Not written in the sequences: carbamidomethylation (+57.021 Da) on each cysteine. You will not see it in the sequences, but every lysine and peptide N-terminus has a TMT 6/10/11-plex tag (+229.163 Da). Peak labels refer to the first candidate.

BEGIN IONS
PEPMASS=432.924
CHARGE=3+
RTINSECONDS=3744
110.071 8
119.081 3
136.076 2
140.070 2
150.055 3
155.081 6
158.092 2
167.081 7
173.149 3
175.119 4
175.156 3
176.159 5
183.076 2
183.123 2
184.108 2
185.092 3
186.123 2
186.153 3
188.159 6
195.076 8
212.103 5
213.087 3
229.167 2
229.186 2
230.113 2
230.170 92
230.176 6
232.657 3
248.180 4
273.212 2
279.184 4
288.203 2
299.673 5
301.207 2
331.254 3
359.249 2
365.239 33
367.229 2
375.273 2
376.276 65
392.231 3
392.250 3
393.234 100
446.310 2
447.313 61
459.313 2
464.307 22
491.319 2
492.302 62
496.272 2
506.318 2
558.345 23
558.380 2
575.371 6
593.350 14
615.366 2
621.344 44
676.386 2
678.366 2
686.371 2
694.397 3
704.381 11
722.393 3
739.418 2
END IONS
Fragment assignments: 376.28 -> y1 +K, 447.31 -> y2 +A, 575.37 -> y3 +Q, 393.23 -> b1 +Y, 492.30 -> b2 +V, 621.34 -> b3 +E, 722.39 -> b4 +T, 359.25 -> y1-NH3, 558.35 -> y3-NH3, 704.38 -> b4-H2O, 365.24 -> a1, 464.31 -> a2, 593.35 -> a3, 694.40 -> a4, 212.10 -> internal TQ-H2O, 230.11 -> internal TQ, 136.08 -> imm. Y, 230.17 -> whole tag
Possible identities:
#1 YVETQAK (firm, 99%)
PTMs: only the fixed ones
Formula: C53[13C]8H99N11[15N]2O17
Bond coverage: 6 of 6
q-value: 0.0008
Measured neutral mass: 1295.750 Da
Order taken from the database: none

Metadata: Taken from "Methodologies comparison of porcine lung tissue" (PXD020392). The sample under study is from Sus scrofa domesticus. Sample details: material: lung tissue; tmt mix: control and hydrogen sulfide inhalation lung samples; fraction: fraction 4. The digestion used trypsin. Peptides were fragmented with HCD and the spectra were recorded on Orbitrap Fusion Lumos.